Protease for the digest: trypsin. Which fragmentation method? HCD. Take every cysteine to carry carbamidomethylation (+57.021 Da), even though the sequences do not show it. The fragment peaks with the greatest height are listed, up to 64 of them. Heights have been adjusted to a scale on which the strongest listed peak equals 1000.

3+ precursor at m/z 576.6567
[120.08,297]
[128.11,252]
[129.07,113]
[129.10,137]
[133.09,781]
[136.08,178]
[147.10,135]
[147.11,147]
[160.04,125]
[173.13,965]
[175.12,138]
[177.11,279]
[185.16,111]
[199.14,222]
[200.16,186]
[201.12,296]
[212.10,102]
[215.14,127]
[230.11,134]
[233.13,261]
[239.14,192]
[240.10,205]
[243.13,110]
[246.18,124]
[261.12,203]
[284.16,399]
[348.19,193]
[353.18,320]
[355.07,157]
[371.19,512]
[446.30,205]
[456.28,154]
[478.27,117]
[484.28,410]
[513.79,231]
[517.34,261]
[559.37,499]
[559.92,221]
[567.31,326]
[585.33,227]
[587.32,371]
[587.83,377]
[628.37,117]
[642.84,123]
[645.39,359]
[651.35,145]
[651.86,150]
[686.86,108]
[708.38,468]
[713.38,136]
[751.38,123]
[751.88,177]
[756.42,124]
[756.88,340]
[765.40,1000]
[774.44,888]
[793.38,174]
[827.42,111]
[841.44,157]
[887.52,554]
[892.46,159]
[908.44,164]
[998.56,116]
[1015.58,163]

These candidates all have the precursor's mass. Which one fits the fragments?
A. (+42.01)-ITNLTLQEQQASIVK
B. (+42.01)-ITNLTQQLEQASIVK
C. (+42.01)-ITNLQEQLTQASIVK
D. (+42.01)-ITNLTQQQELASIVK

B ((+42.01)-ITNLTQQLEQASIVK). The matched b and y ions number 8 for A, 13 for B, 7 for C and 11 for D.

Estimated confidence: almost certain
Explained peaks: {"y7": 774.44, "y8": 887.52, "b3": 371.19, "b4": 484.28, "y6": 645.39, "b5-H2O": 567.31, "b3-H2O": 353.18, "y5": 517.34, "a1": 128.11, "b5": 585.33, "y4": 446.30, "b2-H2O": 239.14, "y9": 1015.58, "b7": 841.44, "a4": 456.28, "y1": 147.11, "y1-H2O": 129.10, "b6": 713.38, "y4-NH3²⁺": 215.14, "y7-H2O": 756.42, "y2": 246.18, "y6-NH3": 628.37}